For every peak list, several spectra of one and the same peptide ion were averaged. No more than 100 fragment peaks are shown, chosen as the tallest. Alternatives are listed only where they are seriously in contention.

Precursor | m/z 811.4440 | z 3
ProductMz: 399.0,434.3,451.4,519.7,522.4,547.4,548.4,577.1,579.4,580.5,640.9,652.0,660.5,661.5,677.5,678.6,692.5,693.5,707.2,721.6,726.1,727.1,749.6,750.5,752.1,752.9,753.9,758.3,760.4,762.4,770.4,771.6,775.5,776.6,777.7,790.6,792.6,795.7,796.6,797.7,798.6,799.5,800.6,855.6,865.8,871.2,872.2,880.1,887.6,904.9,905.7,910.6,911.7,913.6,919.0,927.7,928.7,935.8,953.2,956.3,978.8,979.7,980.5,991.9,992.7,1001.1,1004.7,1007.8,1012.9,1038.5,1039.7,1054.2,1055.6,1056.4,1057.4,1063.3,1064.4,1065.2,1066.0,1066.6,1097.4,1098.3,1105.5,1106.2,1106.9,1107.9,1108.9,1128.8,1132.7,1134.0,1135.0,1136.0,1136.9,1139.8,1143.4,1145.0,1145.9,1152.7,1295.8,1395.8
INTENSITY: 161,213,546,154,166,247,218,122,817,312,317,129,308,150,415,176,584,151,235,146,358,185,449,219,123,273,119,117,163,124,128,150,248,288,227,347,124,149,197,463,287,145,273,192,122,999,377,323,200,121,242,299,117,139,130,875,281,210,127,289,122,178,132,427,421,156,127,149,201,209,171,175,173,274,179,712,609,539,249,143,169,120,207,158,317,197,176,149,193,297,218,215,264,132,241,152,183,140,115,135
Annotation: 451.4: y1 +K[iTRAQ8plex]; 522.4: y2 +A; 579.4: y3 +G; 692.5: y4 +I; 992.7: y7 +GNQ[Deamidated]; 434.3: b1 +[iTRAQ8plex]-E; 547.4: b2 +I; 660.5: b3 +L; 910.6: b5 +HI; 749.6: b11(2+); 871.2: b13(2+) +NQ[Deamidated]; 927.7: b14(2+) +I; 956.3: b15(2+) +G; 991.9: b16(2+) +A; 577.1: b8(2+) or y8(2+); 640.9: y9(2+) or b9(2+); 797.7: b4 or b12-H2O(2+); 1152.7: b8 or y8; 580.5: y3 M+1; 661.5: b3 M+1; 693.5: y4 M+1; 911.7: b5 M+1
Peptide: [iTRAQ8plex]-EILHIQGGQC[Carbamidomethyl]GNQ[Deamidated]IGAK[iTRAQ8plex]
Match confidence: 50%
Could also be: [iTRAQ8plex]-EILHIQGGQC[Carbamidomethyl]GN[Deamidated]QIGAK[iTRAQ8plex] (confidence 40%); [iTRAQ8plex]-EILHIQGGQ[Deamidated]C[Carbamidomethyl]GNQIGAK[iTRAQ8plex] (confidence 10%)

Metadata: In terms of species, the sample is from Arabidopsis thaliana. These are CID spectra. Fragment m/z values are accurate only to about 0.5.